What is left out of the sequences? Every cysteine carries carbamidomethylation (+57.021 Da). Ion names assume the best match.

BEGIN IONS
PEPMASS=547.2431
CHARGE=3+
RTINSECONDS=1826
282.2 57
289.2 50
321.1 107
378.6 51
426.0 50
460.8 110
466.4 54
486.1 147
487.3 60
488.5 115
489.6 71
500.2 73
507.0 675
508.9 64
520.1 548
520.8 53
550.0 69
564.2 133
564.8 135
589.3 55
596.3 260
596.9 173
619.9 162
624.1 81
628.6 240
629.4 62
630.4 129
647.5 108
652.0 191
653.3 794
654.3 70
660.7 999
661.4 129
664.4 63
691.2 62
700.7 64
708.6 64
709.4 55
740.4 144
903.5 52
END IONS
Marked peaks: 460.8 [y7²⁺]; 596.3 [y10²⁺ +DGV]; 660.7 [y11²⁺ +Q]; 740.4 [y12²⁺ +C]; 321.1 [b2 +CC]; 564.2 [b4 +QD]
Peptide call: CCQDGVTRLPM[Oxidation]MR, probability 0.65; else CCQDGVTRLPMM[Oxidation]R, probability 0.35
The peaks do not settle the modification site.

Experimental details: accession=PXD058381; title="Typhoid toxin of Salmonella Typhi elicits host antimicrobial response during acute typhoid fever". Organism: Homo sapiens. Plasma immunodepleted of 14 abundant proteins (MARS-14), acetone precipitated, S-Trap trypsin digestion; nanoLC (125 min gradient, C18) on Orbitrap Elite, label-free quantification with MaxQuant. Sample conditions: material: blood plasma, immunodepleted of 14 abundant proteins. For digestion, trypsin was used. The instrument in this experiment was LTQ Orbitrap Elite; ions were fragmented by CID. Expect fragment mass errors of up to 0.5 m/z.